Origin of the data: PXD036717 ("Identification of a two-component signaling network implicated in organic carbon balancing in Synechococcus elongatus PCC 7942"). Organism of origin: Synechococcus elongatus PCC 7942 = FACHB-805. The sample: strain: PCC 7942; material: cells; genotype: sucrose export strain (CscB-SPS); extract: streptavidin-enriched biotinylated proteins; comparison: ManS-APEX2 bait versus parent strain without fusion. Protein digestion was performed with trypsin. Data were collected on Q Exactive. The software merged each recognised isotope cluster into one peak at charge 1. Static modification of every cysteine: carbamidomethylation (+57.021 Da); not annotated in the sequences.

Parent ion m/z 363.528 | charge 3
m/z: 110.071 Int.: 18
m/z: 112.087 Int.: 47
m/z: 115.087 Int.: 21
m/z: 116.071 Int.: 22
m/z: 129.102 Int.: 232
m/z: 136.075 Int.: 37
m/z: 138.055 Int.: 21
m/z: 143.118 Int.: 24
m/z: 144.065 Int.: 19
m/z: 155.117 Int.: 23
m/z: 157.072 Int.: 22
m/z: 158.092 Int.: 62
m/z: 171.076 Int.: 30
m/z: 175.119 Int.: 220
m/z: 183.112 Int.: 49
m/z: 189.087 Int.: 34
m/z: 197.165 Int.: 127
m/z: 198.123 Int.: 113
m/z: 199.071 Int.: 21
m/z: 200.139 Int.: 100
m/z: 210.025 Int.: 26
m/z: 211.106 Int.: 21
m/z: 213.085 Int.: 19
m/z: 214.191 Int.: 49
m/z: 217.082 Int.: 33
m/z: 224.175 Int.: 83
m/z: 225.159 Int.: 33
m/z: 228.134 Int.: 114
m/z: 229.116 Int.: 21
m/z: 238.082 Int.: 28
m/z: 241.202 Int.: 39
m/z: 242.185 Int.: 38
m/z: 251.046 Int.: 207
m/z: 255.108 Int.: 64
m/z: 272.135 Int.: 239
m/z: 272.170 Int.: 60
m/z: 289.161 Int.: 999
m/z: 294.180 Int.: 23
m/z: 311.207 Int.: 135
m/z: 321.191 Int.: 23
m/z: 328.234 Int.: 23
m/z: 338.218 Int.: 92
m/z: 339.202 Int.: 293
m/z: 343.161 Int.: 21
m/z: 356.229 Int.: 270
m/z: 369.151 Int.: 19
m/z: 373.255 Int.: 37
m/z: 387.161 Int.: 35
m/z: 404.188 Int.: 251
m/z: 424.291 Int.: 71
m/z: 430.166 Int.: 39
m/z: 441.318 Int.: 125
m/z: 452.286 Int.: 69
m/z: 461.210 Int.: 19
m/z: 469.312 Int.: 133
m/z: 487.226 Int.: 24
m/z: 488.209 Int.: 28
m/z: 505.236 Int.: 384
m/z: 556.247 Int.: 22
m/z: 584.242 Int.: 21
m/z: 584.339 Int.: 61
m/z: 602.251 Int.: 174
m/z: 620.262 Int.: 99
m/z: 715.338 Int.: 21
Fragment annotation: 112.087 is imm R-17, 158.092 is y1-17, 175.119 is y1, 189.087 is internal-DT-28, 199.071 is internal-DT-18, 200.139 is internal-IN-28, 214.191 is a2, 217.082 is internal-DT, 224.175 is b2-18, 225.159 is b2-17, 228.134 is internal-IN, 229.116 is internal-ID, 242.185 is b2, 272.135 is y2-17, 289.161 is y2, 328.234 is a3, 338.218 is b3-18, 339.202 is b3-17, 343.161 is internal-NID, 356.229 is b3, 387.161 is y3-17, 404.188 is y3, 441.318 is a4, 452.286 is b4-17, 469.312 is b4, 487.226 is y4-18, 488.209 is y4-17, 505.236 is y4, 584.339 is b5, 602.251 is y5-18, 620.262 is y5, 715.338 is y6-18
Candidate: KINIDTDNR
Conf.: 99%
Not ruled out: none
Mods: none
Molecular formula: C44H77N15O17
Intensity explained: 72%
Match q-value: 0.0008
Source protein: Fructose-1,6-bisphosphate aldolase (cbbA, Q8VW88)
Location: 273-281
Protein's organism: Synechococcus elongatus
Residues whose order the peaks leave open: K1-I2